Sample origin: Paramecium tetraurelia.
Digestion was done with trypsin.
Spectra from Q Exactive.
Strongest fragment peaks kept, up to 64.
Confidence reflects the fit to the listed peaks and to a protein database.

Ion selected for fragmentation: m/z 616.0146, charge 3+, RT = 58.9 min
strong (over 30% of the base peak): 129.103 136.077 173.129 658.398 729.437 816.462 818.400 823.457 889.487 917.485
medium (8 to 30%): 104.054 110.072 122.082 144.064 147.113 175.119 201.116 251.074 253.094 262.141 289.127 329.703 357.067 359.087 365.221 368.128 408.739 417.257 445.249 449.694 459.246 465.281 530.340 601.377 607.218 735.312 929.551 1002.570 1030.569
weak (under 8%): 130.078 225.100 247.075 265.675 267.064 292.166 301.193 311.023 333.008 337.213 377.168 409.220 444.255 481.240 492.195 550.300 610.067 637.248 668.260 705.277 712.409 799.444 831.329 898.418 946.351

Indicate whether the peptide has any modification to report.
No, none.

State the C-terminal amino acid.
Arginine [R].

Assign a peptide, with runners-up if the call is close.
TVSRPYGGVLSAGALKNR (0.99)

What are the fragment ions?
136.077	Y immonium
173.129	a2
175.119	y1
265.675	y4++
301.193	y5++
329.703	y6++
365.221	y7++
408.739	y8++
417.257	y3
444.255	b4
459.246	b9++
465.281	y9++
530.340	y4
550.300	b11-H2O++
601.377	y5
658.398	y6
712.409	y7-NH3
729.437	y7
799.444	y8-NH3
816.462	y8
823.457	y16++
889.487	a9
917.485	b9
929.551	y9
1002.570	a10
1030.569	b10